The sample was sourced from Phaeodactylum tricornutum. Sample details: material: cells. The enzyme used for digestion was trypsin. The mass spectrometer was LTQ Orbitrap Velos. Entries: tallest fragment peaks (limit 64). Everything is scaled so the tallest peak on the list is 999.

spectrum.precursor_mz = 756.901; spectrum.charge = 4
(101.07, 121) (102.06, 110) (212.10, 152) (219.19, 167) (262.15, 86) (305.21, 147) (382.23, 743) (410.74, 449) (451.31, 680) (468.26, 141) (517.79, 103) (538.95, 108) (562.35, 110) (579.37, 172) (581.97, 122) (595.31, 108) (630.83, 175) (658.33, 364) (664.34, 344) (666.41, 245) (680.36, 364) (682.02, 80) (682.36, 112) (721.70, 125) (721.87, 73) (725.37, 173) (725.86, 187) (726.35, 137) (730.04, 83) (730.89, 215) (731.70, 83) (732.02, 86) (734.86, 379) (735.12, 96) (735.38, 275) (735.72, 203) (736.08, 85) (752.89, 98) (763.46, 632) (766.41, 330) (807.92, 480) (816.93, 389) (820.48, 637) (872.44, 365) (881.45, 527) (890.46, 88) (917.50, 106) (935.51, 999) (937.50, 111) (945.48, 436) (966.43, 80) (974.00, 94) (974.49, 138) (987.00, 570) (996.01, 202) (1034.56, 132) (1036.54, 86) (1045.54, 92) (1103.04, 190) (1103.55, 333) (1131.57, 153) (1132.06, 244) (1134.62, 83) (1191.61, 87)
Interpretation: [iTRAQ8plex]-EGLM[Oxidation]TTVHAVTATQ[Deamidated]QTVDGPSQK[iTRAQ8plex]
Probability correct: 80%
Other candidates: [iTRAQ8plex]-EGLM[Oxidation]TTVHAVTATQQ[Deamidated]TVDGPSQK[iTRAQ8plex] 15%
Observed mass: 3023.575 Da
Labelled peaks (top candidate):
- imm Q, 101.07
- imm E, 102.06
- whole tag, 305.21
- y4++, 382.23
- y5++, 410.74
- y1, 451.31
- y6++, 468.26
- y7++, 517.79
- y2-NH3, 562.35
- y2, 579.37
- b8++, 595.31
- b9++, 630.83
- y16+++, 658.33
- y3, 666.41
- b10++, 680.36
- b11-H2O++, 721.87
- b11++, 730.89
- y4, 763.46
- b12++, 766.41
- b13-H2O++, 807.92
- b13++, 816.93
- y5, 820.48
- b14-H2O++, 872.44
- b14++, 881.45
- y6-H2O, 917.50
- y6, 935.51
- b15++, 945.48
- y16++, 987.00
- b16++, 996.01
- y7, 1034.56
- y17++, 1036.54
- b17++, 1045.54
- b18++, 1103.04
- b18++ isotope, 1103.55
- b19++, 1131.57
- b19++ isotope, 1132.06